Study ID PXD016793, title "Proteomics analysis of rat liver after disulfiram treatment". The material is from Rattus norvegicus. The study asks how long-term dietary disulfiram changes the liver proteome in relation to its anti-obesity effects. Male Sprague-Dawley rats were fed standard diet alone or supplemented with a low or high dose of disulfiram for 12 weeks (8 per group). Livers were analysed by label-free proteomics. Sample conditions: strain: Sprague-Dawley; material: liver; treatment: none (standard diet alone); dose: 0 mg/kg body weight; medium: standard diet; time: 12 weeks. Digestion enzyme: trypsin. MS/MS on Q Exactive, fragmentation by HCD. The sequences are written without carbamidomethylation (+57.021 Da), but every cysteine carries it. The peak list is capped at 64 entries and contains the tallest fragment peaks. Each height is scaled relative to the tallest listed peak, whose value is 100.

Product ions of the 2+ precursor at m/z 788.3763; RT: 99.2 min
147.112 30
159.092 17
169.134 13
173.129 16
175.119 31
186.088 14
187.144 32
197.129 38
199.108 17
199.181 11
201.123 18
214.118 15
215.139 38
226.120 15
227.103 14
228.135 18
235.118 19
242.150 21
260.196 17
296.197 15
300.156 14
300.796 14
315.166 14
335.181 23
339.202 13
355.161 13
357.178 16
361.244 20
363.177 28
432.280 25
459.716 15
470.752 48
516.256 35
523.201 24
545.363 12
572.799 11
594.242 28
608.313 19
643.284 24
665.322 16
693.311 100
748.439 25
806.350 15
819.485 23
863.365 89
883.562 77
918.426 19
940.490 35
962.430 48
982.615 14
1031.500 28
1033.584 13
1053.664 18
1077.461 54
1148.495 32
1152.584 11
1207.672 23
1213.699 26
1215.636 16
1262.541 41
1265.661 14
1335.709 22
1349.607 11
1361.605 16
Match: LTVNADVGYYSW(diox)R (highly likely)
Error: +1.0 ppm; Explained intensity: 32%; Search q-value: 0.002; Protein match: StAR-related lipid transfer domain containing 10 (Stard10, Q5BJN1); Species: Rattus norvegicus; Observed mass: 1574.738 Da; Order not fixed by the main ion series: L1-T2, Y10-W12
Fragment assignments:
- 159.092: immonium W
- 175.119: y1
- 187.144: a2
- 197.129: b2-H2O
- 215.139: b2
- 296.197: b3-H2O
- 315.166: internal TVN
- 643.284: y4
- 806.350: y5
- 863.365: y6
- 962.430: y7
- 1077.461: y8
- 1148.495: y9
- 1262.541: y10
- 1361.605: y11